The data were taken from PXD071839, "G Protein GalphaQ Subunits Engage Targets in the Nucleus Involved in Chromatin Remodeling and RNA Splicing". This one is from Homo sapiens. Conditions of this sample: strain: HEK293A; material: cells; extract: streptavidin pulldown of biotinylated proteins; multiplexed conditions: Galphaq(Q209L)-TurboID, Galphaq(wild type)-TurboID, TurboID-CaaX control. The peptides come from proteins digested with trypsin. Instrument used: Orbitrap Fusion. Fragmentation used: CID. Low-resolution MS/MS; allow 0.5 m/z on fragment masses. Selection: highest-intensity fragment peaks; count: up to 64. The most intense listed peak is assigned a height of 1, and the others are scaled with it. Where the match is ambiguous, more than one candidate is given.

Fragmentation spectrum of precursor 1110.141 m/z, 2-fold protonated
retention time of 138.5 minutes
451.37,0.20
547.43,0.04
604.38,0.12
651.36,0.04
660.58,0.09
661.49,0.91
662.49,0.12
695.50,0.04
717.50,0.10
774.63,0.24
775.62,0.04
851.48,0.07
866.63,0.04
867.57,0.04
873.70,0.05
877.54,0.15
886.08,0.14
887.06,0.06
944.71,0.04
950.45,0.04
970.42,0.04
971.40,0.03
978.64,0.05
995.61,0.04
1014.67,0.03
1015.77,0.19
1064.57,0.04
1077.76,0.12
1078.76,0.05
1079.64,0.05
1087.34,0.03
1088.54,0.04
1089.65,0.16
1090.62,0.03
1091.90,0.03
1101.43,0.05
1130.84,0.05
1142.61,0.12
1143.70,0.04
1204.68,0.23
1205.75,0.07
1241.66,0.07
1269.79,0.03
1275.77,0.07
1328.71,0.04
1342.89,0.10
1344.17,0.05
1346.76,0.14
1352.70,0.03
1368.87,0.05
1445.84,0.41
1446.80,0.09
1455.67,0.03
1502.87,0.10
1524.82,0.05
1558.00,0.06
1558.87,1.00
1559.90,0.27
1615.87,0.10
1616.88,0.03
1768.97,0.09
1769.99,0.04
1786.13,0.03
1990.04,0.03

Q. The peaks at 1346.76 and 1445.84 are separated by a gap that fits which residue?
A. Measured gap 99.08 versus residue mass 99.07: a match to valine (V).

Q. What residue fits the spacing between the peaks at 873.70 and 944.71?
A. They sit 71.01 apart, and that matches alanine (A) (residue mass 71.04).

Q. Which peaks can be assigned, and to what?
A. y1 +K[TMTpro] 451.37 | y3 +PI 661.49 | y4 +I 774.63 | y5 +V 873.70 | y6 +A 944.71 | y7 +A 1015.77 | y8 +D 1130.84 | y10 +PD 1342.89 | y11 +C[Carbamidomethyl] 1502.87 | y12 +I 1615.87 | y14 +LG 1786.13 | b3 +[TMTpro]-ELG 604.38 | b4 +I 717.50 | b5 +C[Carbamidomethyl] 877.54 | b7 +PD 1089.65 | b8 +D 1204.68 | b9 +A 1275.77 | b10 +A 1346.76 | b11 +V 1445.84 | b12 +I 1558.87 | b14 +PI 1768.97 | b10-18 1328.71 | precursor-18(2+) 1101.43 | y3 isotope 662.49 | y4 isotope 775.62 | b7 isotope 1090.62 | b8 isotope 1205.75 | b11 isotope 1446.80 | b12 isotope 1559.90 | y12 isotope 1616.88 | b14 isotope 1769.99

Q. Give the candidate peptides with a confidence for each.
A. [TMTpro]-ELGIC[Carbamidomethyl]PDDAAVIPIK[TMTpro] [0.99]